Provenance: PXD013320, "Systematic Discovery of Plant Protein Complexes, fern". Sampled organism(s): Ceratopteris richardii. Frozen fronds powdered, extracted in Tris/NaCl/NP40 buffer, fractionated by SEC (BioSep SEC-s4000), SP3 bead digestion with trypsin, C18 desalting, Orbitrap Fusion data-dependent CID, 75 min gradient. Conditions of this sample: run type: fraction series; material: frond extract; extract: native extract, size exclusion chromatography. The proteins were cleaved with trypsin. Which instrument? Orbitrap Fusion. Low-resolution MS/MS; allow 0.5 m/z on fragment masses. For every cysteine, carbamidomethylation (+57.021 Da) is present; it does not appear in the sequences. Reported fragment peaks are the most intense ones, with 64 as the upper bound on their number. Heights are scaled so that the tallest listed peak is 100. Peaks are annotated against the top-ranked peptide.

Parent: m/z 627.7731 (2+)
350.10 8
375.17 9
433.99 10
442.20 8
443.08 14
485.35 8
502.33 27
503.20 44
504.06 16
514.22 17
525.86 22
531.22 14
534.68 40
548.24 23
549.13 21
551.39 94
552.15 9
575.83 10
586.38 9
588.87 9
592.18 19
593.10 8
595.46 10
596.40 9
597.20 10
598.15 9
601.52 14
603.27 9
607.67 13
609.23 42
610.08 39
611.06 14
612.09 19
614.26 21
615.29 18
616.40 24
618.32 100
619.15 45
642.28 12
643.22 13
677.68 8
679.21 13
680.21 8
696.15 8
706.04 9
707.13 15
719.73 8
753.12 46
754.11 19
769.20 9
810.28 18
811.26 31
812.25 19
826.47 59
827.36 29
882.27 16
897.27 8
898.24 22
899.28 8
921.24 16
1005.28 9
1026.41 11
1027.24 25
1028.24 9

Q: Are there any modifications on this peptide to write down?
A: None.

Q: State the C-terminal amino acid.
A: That is arginine (R).

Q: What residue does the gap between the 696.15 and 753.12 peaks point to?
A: Gap of 56.97 observed, consistent with residue mass 57.02 for glycine (G).

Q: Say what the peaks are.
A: y4 433.99 | y6 +FD 696.15 | y7 +G 753.12 | y8 +E 882.27 | y8++ 442.20 | y9++ +W 534.68 | y10++ +D 592.18 | b6 706.04 | y6-NH3 679.21 | precursor-H2O++ 618.32 | y7 13C 754.11

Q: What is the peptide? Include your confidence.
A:
1) ADWEGFDTGTR (confidence 99%)

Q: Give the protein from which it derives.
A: allantoinase (KP509_04G032900, A0A8T2URS7), residues 104 to 114.

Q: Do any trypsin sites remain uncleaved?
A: Zero missed sites.

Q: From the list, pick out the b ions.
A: b6.